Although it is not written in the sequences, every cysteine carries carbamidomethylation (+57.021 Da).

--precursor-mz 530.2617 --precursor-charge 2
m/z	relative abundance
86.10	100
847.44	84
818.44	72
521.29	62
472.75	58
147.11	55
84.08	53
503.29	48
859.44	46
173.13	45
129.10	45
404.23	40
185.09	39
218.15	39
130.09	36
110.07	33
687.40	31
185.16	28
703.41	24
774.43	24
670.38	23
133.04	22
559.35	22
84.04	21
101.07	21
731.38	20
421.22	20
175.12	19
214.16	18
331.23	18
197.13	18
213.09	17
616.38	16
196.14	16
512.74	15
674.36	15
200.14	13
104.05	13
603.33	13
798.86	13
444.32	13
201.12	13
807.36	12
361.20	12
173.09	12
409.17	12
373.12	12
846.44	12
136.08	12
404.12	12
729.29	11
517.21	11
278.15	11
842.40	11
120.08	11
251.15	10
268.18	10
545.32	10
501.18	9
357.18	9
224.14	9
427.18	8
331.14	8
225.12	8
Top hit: DPCQDLLAK
Assignment confidence: 99%
Also possible: n/a
Molecular formula: C44H74N12O16S
Calculated mass: 1058.5066 Da
Precursor mass error: +2.1 ppm
Cleavages seen: 8 of 8
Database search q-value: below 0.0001
Taxon: Toxoplasma gondii
Precursor neutral mass: 1058.509 Da
Ions assigned:
* 86.10 = immonium L/I
* 847.44 = y7
* 472.75 = y8^2
* 147.11 = y1
* 84.08 = immonium K-17
* 129.10 = y1-18
* 185.09 = a2
* 218.15 = y2
* 130.09 = y1-17
* 687.40 = y6
* 670.38 = y6-17
* 133.04 = immonium C(cam)
* 559.35 = y5
* 84.04 = immonium Q-17
* 101.07 = immonium Q
* 331.23 = y3
* 213.09 = b2
* 200.14 = y2-18
* 444.32 = y4
* 201.12 = y2-17
* 373.12 = b3
* 404.12 = int CQD
* 729.29 = b6
* 517.21 = int CQDL
* 501.18 = b4
* 357.18 = int QDL

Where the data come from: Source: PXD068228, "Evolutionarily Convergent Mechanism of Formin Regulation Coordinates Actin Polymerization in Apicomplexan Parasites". Taxonomy: Toxoplasma gondii ME49. Bead-bound proteins boiled in reducing buffer, partly separated on 12% Bis-Tris gel, Coomassie-stained, excised, reduced, alkylated, trypsin-digested in gel; 2 h C18 nanoLC on Orbitrap Eclipse, data-dependent HCD MS2. Experimental condition: strain: ME49; extract: in-gel tryptic digest. Enzyme used for proteolysis: trypsin. Tandem mass spectra were obtained on Orbitrap Eclipse.